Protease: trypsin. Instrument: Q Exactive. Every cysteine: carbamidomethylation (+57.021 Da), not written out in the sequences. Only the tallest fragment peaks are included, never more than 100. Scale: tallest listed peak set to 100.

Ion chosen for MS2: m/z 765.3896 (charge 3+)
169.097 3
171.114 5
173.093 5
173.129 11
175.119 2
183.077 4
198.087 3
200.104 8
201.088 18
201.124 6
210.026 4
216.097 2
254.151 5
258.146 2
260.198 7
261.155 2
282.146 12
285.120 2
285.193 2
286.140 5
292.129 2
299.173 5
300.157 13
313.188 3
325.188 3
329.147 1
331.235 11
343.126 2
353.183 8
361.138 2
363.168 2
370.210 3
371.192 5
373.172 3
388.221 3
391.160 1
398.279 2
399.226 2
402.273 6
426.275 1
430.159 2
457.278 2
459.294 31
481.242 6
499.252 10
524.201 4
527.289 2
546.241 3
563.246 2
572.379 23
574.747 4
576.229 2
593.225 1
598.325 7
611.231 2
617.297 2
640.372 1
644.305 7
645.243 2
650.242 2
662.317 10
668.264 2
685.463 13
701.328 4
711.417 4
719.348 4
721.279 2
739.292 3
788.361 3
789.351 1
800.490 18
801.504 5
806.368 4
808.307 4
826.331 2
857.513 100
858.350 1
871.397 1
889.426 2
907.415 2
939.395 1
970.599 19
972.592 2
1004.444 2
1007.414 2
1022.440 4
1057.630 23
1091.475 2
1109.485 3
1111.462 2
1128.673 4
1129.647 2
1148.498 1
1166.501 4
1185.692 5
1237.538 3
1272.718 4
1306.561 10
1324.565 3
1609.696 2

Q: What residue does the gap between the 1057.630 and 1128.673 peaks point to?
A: It works out to 71.043, which fits alanine (A) (residue mass 71.037).

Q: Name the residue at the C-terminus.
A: Lysine, symbol K.

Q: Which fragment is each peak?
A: 260.198 -> y2 | 331.235 -> y3 | 402.273 -> y4 | 459.294 -> y5 | 572.379 -> y6 | 685.463 -> y7 | 800.490 -> y8 | 857.513 -> y9 | 970.599 -> y10 | 1057.630 -> y11 | 1128.673 -> y12 | 1185.692 -> y13 | 1272.718 -> y14 | 201.088 -> b2 | 300.157 -> b3 | 371.192 -> b4 | 499.252 -> b5 | 662.317 -> b6 | 806.368 -> b8 | 907.415 -> b9 | 1022.440 -> b10 | 1109.485 -> b11 | 1166.501 -> b12 | 1237.538 -> b13 | 1324.565 -> b14 | 1609.696 -> b17 | 183.077 -> b2-18 | 282.146 -> b3-18 | 353.183 -> b4-18 | 481.242 -> b5-18 | 644.305 -> b6-18 | 701.328 -> b7-18 | 788.361 -> b8-18 | 789.351 -> b8-17 | 1004.444 -> b10-18 | 1091.475 -> b11-18 | 1148.498 -> b12-18 | 1306.561 -> b14-18 | 173.093 -> a2 | 171.114 -> AV internal | 173.129 -> SL-28 internal | 198.087 -> SGA-18 internal | 200.104 -> AQ internal | 201.124 -> SL internal | 216.097 -> SGA internal | 258.146 -> SLG internal | 286.140 -> LGD internal | 292.129 -> QY internal | 299.173 -> VAQ internal | 313.188 -> LGAA internal | 361.138 -> GSTD internal | 363.168 -> AQY internal | 370.210 -> AVAQ internal | 373.172 -> SLGD internal | 399.226 -> LGDI internal

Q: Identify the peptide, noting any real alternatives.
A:
#1 EAVAQYGSTDSGASLGDILGAALK: 99%

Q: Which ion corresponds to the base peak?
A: m/z 857.513 is labelled y9, which refers to the last 9 residues (GDILGAALK), charge 1+.

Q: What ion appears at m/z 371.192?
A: m/z 371.192 represents b4, namely the first 4 residues (EAVA), charge 1+.

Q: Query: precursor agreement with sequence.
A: The m/z calculates to 765.3885, so the error is +1.4 ppm.